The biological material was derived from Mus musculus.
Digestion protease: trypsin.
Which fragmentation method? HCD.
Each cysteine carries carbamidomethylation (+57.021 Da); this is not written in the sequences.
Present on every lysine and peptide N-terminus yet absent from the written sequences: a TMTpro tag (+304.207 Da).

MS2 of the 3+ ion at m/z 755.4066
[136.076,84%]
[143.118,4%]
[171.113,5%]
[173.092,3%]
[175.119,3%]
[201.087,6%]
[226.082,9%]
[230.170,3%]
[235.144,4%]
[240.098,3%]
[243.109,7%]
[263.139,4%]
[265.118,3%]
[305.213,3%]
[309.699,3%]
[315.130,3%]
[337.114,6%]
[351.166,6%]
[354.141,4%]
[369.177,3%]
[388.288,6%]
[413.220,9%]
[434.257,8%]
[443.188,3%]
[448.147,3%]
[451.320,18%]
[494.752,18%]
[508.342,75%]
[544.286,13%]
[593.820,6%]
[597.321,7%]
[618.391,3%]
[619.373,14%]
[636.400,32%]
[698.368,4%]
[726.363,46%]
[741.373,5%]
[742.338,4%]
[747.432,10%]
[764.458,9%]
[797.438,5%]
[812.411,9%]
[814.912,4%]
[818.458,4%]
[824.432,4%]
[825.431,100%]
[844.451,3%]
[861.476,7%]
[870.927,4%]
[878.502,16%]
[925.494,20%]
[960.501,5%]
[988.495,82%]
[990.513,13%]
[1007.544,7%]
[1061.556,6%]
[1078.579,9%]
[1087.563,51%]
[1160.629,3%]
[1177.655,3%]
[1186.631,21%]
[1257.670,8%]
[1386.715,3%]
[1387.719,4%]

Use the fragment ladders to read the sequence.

The precursor m/z of 755.4066 at charge 3+ translates to a neutral mass of 2263.198 Da.

The y ladder begins at 19.018 (water plus a proton) and is read from the C-terminus:
y1 451.320: +432.302 = K(+304.21)
y2 508.342: +57.022 = G
y3 636.400: +128.058 = Q
y4 764.458: +128.058 = Q
y5 878.502: +114.044 = N
y6 1007.544: +129.042 = E
y7 1078.579: +71.035 = A
y8 1177.655: +99.076 = V
Intact peptide (MH+) less the final y ion: 1086.55 = a gap, left open

b ladder (N-terminus first), start = proton (1.007):
b1 434.257: +433.250 = E with the terminal +304.21
b2 597.321: +163.064 = Y
b3 726.363: +129.042 = E
b4 825.431: +99.068 = V
b5 988.495: +163.064 = Y
b6 1087.563: +99.068 = V
b7 1186.631: +99.068 = V
b8 1257.670: +71.039 = A
b9 1386.715: +129.045 = E

Peptide matched to the spectrum: EYEVYVVAENQQGK, computed mass 2263.198 Da.

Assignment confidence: 99%
Labelled peaks:
y(1)	451.320
y(2)	508.342
y(3)	636.400
y(4)	764.458
y(5)	878.502
y(6)	1007.544
y(7)	1078.579
y(8)	1177.655
b(1)	434.257
b(2)	597.321
b(3)	726.363
b(4)	825.431
b(5)	988.495
b(6)	1087.563
b(7)	1186.631
b(8)	1257.670
b(9)	1386.715
y(3)-H2O	618.391
y(3)-NH3	619.373
y(4)-NH3	747.432
y(5)-NH3	861.476
y(6)-NH3	990.513
y(7)-NH3	1061.556
y(8)-NH3	1160.629
a(3)	698.368
a(4)	797.438
a(5)	960.501
internal-VA-CO	143.118
internal-VA	171.113
internal-AE-CO	173.092
internal-AE	201.087
internal-VY-CO	235.144
internal-NQ	243.109
internal-VY	263.139
internal-AEN	315.130
internal-AENQ	443.188
immonium Y	136.076
whole tag	305.213
b(9) M+1	1387.719